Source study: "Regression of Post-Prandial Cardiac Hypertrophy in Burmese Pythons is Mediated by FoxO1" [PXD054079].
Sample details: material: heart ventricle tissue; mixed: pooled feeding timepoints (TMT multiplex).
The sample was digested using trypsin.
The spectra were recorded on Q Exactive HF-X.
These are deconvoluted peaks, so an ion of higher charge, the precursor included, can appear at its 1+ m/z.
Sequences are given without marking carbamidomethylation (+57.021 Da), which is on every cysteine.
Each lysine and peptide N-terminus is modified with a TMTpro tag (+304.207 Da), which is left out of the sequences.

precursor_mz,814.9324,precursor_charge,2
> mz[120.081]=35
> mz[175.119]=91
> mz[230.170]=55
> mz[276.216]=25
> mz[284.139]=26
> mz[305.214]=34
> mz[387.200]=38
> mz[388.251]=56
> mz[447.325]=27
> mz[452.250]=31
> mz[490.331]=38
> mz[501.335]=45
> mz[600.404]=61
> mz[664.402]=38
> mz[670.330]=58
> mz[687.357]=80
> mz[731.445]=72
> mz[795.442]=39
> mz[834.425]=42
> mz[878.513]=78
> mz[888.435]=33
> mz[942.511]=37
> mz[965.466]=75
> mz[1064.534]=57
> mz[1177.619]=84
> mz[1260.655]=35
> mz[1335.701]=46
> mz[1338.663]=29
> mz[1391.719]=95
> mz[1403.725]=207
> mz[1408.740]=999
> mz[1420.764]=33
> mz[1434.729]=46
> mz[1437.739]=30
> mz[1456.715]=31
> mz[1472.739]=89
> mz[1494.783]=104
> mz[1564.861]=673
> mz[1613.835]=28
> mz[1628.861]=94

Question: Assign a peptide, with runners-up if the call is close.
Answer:
#1 M[+15.9949]LVMFPWTQR 99%

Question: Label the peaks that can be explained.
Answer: [(120.081, "imm F"), (175.119, "y(1)"), (305.214, "cleaved tag"), (387.200, "y(3)-17"), (452.250, "b(1)"), (501.335, "b(2)-64"), (600.404, "b(3)-64"), (664.402, "b(3)"), (670.330, "y(5)-17"), (687.357, "y(5)"), (731.445, "b(4)-64"), (795.442, "b(4)"), (834.425, "y(6)"), (878.513, "b(5)-64"), (942.511, "b(5)"), (965.466, "y(7)"), (1064.534, "y(8)"), (1177.619, "y(9)"), (1628.861, "p")]